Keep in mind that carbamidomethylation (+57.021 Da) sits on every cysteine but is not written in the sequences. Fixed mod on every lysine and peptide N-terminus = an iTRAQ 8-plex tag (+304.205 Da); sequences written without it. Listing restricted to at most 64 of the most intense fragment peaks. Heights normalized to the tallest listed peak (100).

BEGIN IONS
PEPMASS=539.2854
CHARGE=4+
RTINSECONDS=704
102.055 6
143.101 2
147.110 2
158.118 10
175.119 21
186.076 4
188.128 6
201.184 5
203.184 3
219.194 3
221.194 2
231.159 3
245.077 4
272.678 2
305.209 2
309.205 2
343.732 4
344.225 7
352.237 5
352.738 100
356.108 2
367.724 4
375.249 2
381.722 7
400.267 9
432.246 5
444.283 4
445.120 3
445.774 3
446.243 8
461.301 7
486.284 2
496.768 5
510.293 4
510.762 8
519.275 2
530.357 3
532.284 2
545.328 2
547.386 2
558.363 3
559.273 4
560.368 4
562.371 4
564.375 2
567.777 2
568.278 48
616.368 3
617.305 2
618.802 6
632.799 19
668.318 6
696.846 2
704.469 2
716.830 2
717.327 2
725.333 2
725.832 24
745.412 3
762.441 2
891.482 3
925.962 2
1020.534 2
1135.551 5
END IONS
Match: RTAEEEDEADPKR
Est. probability: 0.99
Molecular formula: C75[13C]14H148N26[15N]2O33
Precursor mass error: -2.3 ppm
Share of listed intensity explained: 71%
Bond coverage: 9 of 12
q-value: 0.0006
Source protein: Parathymosin (Ptms, P04550)
Residues: 81-93
Precursor neutral mass: 2153.112 Da
Stretches of unproven order: T2-E4, P11-K12
Explained peaks:
ion	m/z
y_3²⁺	352.738
b_7²⁺	568.278
b_10²⁺	725.832
y_1	175.119
b_8²⁺	632.799
b_6²⁺	510.762
b_5²⁺	446.243
y_3-NH3²⁺	344.225
b_4²⁺	381.722
imm. E	102.055
b_9²⁺	668.318
b_7	1135.551
b_7-H2O²⁺	559.273
int ED	245.077
y_6²⁺	510.293
b_5	891.482
int PK	530.357
b_3-NH3	616.368
y_5²⁺	445.774
b_4-NH3	745.412
b_1²⁺	231.159
b_6	1020.534
y_3	704.469
b_2-NH3	545.328
b_4	762.441
intact tag	305.209
b_10-NH3²⁺	717.327
b_10-H2O²⁺	716.830
y_9²⁺	696.846
b_2-H2O²⁺	272.678

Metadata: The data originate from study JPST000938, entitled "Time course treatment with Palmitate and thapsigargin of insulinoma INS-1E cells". Organism: Rattus rattus. The protease here was trypsin. The instrument was LTQ Orbitrap Velos, and the fragmentation method was HCD.